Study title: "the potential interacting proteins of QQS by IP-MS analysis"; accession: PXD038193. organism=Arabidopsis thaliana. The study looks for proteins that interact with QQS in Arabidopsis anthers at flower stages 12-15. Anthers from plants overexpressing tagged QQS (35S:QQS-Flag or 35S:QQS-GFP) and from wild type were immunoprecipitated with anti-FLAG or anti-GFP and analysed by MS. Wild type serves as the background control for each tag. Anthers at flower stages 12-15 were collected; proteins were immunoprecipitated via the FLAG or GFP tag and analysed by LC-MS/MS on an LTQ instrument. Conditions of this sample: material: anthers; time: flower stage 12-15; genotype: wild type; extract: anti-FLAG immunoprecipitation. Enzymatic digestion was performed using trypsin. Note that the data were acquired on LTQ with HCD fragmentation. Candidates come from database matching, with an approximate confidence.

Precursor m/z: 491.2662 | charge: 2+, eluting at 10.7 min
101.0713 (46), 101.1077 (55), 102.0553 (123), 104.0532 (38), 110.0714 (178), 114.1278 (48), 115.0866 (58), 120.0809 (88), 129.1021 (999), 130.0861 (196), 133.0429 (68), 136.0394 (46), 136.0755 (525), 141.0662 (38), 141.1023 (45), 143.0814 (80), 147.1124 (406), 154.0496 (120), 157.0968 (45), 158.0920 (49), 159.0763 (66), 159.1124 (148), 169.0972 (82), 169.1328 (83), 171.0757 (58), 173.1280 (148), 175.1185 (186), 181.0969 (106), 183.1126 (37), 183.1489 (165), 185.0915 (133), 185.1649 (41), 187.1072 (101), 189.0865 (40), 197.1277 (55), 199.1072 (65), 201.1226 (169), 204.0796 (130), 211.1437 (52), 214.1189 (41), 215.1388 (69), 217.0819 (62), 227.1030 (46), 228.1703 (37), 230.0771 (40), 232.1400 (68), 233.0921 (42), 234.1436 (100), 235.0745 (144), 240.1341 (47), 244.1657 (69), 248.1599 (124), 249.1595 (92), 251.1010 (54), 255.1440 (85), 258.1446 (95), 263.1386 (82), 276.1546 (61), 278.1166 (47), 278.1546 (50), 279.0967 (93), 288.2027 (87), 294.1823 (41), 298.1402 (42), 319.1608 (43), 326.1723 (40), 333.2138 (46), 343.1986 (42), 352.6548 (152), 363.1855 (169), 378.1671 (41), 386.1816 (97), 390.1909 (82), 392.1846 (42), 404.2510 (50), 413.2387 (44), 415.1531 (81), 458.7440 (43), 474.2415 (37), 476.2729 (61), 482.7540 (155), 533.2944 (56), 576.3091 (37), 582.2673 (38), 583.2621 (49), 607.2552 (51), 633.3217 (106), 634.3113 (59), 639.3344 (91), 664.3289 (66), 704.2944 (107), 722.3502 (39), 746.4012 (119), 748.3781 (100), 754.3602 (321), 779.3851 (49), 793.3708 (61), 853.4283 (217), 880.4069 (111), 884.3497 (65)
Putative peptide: KVDYLSEK
How sure: more likely than not, 65%
Close rivals: KVDYISEK, less likely, 35%
Leucine and isoleucine cannot be told apart here.
Observed mass: 980.518 Da
Peak annotations (top candidate): 147.1124 y1 | 276.1546 y2 | 363.1855 y3 | 476.2729 y4 | 639.3344 y5 | 754.3602 y6 | 853.4283 y7 | 228.1703 b2 | 343.1986 b3 | 129.1021 y1-H2O | 130.0861 y1-NH3 | 258.1446 y2-H2O | 211.1437 b2-NH3 | 326.1723 b3-NH3 | 101.1077 a1 | 482.7540 precursor-NH3^2 | 378.1671 internal VDY | 102.0553 imm(E) | 136.0755 imm(Y)